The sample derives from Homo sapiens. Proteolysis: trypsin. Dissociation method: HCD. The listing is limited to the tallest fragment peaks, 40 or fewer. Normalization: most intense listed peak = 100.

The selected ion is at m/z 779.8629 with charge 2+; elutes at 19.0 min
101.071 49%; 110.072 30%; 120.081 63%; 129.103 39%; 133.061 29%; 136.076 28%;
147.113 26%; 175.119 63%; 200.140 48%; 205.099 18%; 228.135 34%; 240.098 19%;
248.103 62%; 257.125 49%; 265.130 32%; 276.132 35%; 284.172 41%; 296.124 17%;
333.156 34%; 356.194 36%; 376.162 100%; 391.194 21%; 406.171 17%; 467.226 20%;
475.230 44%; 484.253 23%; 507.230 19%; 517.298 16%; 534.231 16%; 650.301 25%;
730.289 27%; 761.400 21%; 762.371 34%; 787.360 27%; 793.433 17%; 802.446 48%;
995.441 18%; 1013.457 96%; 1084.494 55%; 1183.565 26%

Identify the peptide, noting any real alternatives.
* (carb)-GFQVAPEHHNDHK, confident

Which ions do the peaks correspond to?
101.071 = imm Q, 110.072 = imm H, 120.081 = imm F, 129.103 = y1-H2O, 147.113 = y1, 200.140 = int QV-CO, 228.135 = int QV, 248.103 = b2, 276.132 = int FQ, 284.172 = y2, 376.162 = b3, 475.230 = b4, 507.230 = y8^2+, 650.301 = y5, 730.289 = int PEHHND, 787.360 = y6, 995.441 = y8-H2O, 1013.457 = y8, 1084.494 = y9, 1183.565 = y10

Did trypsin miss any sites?
The peptide contains none.